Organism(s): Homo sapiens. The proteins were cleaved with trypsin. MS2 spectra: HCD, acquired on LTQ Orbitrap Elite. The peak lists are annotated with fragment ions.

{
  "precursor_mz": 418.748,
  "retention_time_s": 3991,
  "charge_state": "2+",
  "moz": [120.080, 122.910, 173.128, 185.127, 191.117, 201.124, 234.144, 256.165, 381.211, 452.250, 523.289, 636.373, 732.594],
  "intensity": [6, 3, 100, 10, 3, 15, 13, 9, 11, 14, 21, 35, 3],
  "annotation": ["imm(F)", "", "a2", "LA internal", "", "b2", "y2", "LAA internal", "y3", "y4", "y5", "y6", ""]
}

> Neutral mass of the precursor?
The expression (m/z − 1.00728) × 2 evaluates to 835.481 Da.

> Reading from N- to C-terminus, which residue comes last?
Residue: lysine (K).

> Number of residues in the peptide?
8 residues.

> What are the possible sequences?
SILAAFSK
ID confidence: 0.99